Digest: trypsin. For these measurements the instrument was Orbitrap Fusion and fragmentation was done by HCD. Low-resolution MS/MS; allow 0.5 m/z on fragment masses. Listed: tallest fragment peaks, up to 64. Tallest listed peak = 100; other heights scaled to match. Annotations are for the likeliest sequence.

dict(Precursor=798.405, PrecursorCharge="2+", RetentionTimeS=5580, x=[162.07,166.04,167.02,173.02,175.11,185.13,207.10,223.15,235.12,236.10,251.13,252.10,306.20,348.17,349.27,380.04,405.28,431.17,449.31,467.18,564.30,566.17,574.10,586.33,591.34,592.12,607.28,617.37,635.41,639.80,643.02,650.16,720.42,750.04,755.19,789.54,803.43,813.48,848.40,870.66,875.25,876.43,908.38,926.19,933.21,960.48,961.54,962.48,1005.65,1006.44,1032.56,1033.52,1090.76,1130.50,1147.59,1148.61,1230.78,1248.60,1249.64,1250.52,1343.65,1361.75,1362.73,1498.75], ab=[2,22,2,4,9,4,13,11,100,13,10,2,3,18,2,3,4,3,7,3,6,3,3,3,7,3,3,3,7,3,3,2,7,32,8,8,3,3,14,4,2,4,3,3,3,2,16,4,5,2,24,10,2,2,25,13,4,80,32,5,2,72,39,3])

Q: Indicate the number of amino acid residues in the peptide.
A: 13 residues in total.

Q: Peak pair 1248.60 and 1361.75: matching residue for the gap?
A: Delta = 113.15; match: leucine or isoleucine (L/I) (residue mass 113.08).

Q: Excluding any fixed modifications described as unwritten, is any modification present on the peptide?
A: Negative.

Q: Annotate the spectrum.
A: 175.11 (y1), 207.10 (a2), 235.12 (b2), 306.20 (y2), 348.17 (b3), 405.28 (y3), 431.17 (b4-H2O), 449.31 (b4), 564.30 (b5), 591.34 (y4), 607.28 (a6), 617.37 (b6-H2O), 635.41 (b6), 720.42 (y5), 750.04 (y12²⁺), 789.54 (parent-H2O²⁺), 848.40 (y6), 876.43 (b8), 961.54 (y7), 962.48 (y7 13C), 1005.65 (b9), 1032.56 (y8), 1033.52 (y8 13C), 1130.50 (y9-NH3), 1147.59 (y9), 1148.61 (y9 13C), 1248.60 (y10), 1249.64 (y10 13C), 1343.65 (y11-H2O), 1361.75 (y11), 1362.73 (y11 13C), 1498.75 (y12)

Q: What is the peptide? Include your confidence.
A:
- PHITDAIQEWVMR (secure)

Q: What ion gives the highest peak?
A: m/z 235.12 corresponds to b2, i.e. the first 2 residues (PH), charge 1+.

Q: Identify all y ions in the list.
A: y1, y2, y3, y4, y5, y6, y7, y8, y9, y10, y11 and y12.

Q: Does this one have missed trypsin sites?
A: It has none.

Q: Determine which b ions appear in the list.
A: b2, b3, b4, b5, b6, b8 and b9.